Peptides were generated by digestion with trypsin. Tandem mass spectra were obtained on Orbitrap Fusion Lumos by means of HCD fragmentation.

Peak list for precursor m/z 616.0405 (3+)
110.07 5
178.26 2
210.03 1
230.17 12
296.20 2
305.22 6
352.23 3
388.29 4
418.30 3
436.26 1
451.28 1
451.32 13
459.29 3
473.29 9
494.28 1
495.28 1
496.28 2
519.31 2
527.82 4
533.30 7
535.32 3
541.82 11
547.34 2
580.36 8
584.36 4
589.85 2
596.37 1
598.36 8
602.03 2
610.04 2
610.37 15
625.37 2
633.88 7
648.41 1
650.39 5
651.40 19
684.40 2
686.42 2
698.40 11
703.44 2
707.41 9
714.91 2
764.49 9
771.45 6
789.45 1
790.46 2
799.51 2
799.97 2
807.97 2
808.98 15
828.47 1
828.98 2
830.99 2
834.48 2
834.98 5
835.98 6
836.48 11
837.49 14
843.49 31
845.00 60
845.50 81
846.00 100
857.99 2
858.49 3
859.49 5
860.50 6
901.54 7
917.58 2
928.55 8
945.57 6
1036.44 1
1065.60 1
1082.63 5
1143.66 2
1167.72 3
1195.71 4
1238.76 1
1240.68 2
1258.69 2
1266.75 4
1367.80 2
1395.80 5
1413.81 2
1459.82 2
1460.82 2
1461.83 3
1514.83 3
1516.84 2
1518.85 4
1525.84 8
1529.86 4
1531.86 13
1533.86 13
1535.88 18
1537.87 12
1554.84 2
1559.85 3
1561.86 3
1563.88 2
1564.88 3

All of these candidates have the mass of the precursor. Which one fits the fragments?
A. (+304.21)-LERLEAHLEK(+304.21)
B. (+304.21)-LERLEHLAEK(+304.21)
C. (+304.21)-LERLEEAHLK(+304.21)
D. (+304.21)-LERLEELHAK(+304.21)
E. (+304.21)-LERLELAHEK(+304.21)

The answer is B, (+304.21)-LERLEHLAEK(+304.21). b and y ions that find a matching peak: 17 for A, 23 for B, 14 for C, 14 for D and 17 for E.

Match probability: 99%
Explained peaks:
m/z 110.07: imm. H
m/z 305.22: whole tag
m/z 352.23: b3(2+)
m/z 418.30: b1
m/z 451.28: y5(2+)
m/z 451.32: y1
m/z 473.29: b5(2+)
m/z 533.30: b6-NH3(2+)
m/z 541.82: b6(2+)
m/z 547.34: b2
m/z 580.36: y2
m/z 589.85: b7-NH3(2+)
m/z 598.36: b7(2+)
m/z 610.04: prec-H2O(3+)
m/z 610.37: prec-NH3(3+)
m/z 625.37: b8-NH3(2+)
m/z 633.88: b8(2+)
m/z 650.39: y8(2+)
m/z 651.40: y3
m/z 686.42: b3-NH3
m/z 698.40: b9(2+)
m/z 703.44: b3
m/z 714.91: y9(2+)
m/z 764.49: y4
m/z 799.51: b4-NH3
m/z 901.54: y5
m/z 917.58: a5
m/z 928.55: b5-NH3
m/z 945.57: b5
m/z 1065.60: b6-NH3
m/z 1082.63: b6
m/z 1143.66: y7
m/z 1167.72: a7
m/z 1195.71: b7
m/z 1238.76: a8
m/z 1266.75: b8
m/z 1367.80: a9
m/z 1395.80: b9